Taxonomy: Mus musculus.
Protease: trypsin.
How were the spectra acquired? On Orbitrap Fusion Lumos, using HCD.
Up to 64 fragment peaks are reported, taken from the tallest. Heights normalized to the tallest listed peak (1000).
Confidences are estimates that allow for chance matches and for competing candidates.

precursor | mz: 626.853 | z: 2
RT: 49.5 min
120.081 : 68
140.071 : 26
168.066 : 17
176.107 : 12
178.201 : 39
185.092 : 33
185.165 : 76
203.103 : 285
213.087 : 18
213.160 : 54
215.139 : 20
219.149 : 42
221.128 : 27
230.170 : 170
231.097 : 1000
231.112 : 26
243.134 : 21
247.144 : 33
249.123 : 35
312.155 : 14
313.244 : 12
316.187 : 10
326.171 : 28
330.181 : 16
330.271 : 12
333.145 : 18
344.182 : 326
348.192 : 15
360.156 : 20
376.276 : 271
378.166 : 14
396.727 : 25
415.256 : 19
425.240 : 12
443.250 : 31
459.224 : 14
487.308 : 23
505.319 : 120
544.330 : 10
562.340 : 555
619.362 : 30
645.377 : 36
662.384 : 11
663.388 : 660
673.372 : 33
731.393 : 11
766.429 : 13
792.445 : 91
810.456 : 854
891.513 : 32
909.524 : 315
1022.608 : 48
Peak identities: 231.097: b2 | 810.456: y5 | 663.388: y4 | 562.340: y3 | 344.182: b3 | 909.524: y6 | 203.103: a2 | 376.276: y1 | 230.170: cleaved tag | 505.319: y2 | 792.445: y5-H2O | 185.165: int IV-CO | 120.081: imm F | 213.160: int IV | 1022.608: y7 | 219.149: int VF-CO | 645.377: y4-H2O | 249.123: int FT | 247.144: int VF | 891.513: y6-H2O | 443.250: b4 | 326.171: b3-H2O | 221.128: int FT-CO | 231.112: int FT-H2O | 396.727: y5-H2O^2+ | 487.308: y2-H2O | 243.134: int EI | 215.139: int EI-CO | 415.256: a4 | 213.087: b2-H2O | 330.181: int VFT-H2O | 348.192: int VFT | 425.240: b4-H2O | 316.187: a3 | 544.330: y3-H2O
Best hit: TEIVFTGEK[TMT6plex]
Reliability: secure, 99%
Molecular formula: C54[13C]4H94N11[15N]O18
Theoretical neutral mass: 1251.6914 Da
Cleavages seen: 7 of 8
Source protein: Vigilin (Hdlbp, Q8VDJ3)
Protein positions: 266-274
Species: Mus musculus
Residues the ladder does not order: T1-E2